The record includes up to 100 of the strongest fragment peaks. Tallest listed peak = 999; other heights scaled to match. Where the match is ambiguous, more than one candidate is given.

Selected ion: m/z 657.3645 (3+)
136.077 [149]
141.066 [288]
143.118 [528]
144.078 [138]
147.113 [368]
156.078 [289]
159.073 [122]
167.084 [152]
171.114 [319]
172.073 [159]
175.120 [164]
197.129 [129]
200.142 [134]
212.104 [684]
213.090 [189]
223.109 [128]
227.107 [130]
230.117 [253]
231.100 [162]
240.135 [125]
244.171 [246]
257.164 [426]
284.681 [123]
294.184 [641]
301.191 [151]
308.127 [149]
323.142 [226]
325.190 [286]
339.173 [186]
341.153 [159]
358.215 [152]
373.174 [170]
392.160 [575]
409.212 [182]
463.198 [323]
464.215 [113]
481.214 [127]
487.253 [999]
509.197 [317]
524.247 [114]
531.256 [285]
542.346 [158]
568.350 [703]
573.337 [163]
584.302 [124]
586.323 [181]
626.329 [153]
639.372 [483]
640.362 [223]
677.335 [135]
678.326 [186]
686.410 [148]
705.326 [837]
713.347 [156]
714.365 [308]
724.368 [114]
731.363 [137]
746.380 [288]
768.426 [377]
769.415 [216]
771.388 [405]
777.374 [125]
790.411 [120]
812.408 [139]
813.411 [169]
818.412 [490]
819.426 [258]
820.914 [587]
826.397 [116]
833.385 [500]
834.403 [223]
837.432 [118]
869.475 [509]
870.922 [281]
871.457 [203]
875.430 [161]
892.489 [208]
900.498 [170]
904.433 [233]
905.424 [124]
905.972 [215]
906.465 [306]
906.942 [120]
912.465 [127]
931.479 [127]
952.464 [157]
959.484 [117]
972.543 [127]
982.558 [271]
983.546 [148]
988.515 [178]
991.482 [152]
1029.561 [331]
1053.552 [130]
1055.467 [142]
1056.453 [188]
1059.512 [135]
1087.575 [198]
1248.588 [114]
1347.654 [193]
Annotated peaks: y1+ = 147.113; y2+ = 244.171; y3+ = 358.215; y5+ = 568.350; y5++ = 284.681; y6+ = 639.372; y7+ = 768.426; y8+ = 869.475; y9+ = 982.558; y16++ = 900.498; b2+ = 171.114; b6+ = 677.335; b6++ = 339.173; b8+ = 875.430; b9+ = 988.515; b17++ = 912.465; a2+ = 143.118
Candidates:
1. VAPE(me)EHPTLLTEAPLNPK - 0.45
2. VAPEE(me)HPTLLTEAPLNPK - 0.45

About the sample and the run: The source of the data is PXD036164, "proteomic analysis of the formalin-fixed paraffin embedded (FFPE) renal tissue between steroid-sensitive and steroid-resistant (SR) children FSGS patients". Species: Homo sapiens. Proteolytic enzyme: trypsin. Setup: Q Exactive HF, HCD.